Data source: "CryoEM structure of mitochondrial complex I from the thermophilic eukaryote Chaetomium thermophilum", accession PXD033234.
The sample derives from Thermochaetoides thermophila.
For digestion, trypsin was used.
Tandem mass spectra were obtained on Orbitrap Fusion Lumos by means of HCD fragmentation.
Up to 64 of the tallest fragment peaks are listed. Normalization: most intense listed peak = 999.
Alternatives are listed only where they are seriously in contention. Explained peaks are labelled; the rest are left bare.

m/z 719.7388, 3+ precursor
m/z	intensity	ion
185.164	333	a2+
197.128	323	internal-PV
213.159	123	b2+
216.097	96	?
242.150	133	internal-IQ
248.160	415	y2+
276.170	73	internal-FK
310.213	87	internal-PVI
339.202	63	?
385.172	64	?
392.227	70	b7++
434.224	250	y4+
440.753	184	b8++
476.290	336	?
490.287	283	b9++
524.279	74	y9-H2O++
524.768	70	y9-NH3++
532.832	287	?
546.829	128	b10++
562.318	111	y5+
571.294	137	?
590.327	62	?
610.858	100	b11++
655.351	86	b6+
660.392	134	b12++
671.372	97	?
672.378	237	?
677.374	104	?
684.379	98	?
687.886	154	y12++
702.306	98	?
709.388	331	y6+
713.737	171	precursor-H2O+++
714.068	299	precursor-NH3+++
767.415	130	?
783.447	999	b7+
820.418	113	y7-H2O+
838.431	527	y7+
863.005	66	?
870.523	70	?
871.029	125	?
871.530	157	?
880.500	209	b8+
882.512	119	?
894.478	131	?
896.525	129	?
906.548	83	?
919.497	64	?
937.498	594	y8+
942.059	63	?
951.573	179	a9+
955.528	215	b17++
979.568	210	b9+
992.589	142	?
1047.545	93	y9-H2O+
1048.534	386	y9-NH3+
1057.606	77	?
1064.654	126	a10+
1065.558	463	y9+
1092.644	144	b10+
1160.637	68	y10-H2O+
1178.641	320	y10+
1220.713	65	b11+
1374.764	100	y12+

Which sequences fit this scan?
1) VIDRNGKPVIQVEFKGETK - 0.99

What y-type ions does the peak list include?
y2, y4, y5, y6, y7, y8, y9, y10 and y12.

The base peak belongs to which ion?
The signal at m/z 783.447 corresponds to b7+, namely the first 7 residues (VIDRNGK), charge 1+.